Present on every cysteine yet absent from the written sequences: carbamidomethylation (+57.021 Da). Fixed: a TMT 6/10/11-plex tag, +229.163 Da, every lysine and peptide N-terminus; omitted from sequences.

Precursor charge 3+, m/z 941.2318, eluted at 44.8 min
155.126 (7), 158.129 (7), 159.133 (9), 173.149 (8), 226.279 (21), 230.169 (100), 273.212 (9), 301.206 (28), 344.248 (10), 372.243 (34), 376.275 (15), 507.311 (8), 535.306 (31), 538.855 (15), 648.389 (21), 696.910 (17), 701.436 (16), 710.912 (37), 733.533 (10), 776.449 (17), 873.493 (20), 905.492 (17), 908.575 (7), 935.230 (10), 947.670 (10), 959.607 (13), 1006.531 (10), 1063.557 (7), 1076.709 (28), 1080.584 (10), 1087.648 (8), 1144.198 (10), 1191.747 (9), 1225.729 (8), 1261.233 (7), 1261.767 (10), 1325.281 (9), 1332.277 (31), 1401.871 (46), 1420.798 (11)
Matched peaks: cleaved tag (230.169); a1 (273.212); b1 (301.206); a2 (344.248); b2 (372.243); y1 (376.275); a3 (507.311); b3 (535.306); y5++ (538.855); b4 (648.389); y8++ (701.436); b9++ (710.912); y2 (733.533); b5 (776.449); b12++ (873.493); b6 (905.492); y10++ (908.575); p-H2O+++ (935.230); y4 (947.670); b7 (1006.531); b8 (1063.557); y5 (1076.709); y13++ (1087.648); y14++ (1144.198); y15++ (1225.729); y16++ (1261.233); y8 (1401.871)
Candidate: AAYLQETGKPLDETLKK
Probability correct: 0.99
Mods: only the fixed ones
Formula: C117[13C]16H221N25[15N]4O36
Calculated mass: 2820.6772 Da
Explained intensity: 77%
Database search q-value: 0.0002
From protein: Annexin A1 (ANXA1, P04083)
Position in protein: 82-98
Neutral mass: 2820.674 Da

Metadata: The biological material was derived from Homo sapiens. The sample: strain: SaOS-2; material: osteosarcoma cells; tmt mix: MST4 overexpression and empty vector control, three replicates each. The sample was digested using trypsin. MS instrument: Orbitrap Fusion | fragmentation: HCD.